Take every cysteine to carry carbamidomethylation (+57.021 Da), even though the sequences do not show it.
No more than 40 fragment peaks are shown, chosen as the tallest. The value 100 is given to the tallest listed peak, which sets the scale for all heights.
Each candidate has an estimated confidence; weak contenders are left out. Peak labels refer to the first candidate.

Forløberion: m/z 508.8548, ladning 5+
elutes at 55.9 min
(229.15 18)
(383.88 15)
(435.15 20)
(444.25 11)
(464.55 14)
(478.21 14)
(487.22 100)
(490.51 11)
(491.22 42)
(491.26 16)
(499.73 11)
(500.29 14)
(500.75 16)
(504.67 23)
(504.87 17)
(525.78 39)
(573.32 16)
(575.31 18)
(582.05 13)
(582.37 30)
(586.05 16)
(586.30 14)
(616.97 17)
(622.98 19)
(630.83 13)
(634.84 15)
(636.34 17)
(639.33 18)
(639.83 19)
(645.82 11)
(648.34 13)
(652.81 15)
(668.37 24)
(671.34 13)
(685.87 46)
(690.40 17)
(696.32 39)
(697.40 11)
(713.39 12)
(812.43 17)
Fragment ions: 652.81 y11 2+; 696.32 y12 2+; 464.55 y12 3+; 525.78 b9 2+; 575.31 b10 2+; 383.88 b10 3+
Possible sequences:
* NGREHIPVFVSDQM(ox)VGHRLGEF, 60%
* other, 40%
Observed mass: 2539.238 Da

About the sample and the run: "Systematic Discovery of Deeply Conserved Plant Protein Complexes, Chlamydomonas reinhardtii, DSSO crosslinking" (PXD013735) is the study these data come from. The analysed material came from Chlamydomonas reinhardtii. Co-fractionation and crosslinking mass spectrometry to discover conserved protein complexes in Chlamydomonas reinhardtii. A native cell extract was separated by size exclusion chromatography. Each fraction was crosslinked with DSSO and digested with trypsin or chymotrypsin, and each digest was run twice. Native lysate fractionated on BioSep SEC-s-4000; fractions crosslinked with 0.5 mM DSSO for 1 h, ultrafiltered, reduced/alkylated, digested with trypsin or chymotrypsin, C18 desalted; Orbitrap Fusion Lumos, 135 min data-dependent MS2 (CID) and MS3 (HCD) crosslink method. Sample details: run type: fraction series; strain: UTEX 90; material: whole-cell native extract; treatment: DSSO crosslinking (0.5 mM, 1 hour); extract: size exclusion chromatography fraction of native extract; fraction: SEC fraction 6. Digested with chymotrypsin. Instrument and fragmentation method: Orbitrap Fusion Lumos, CID.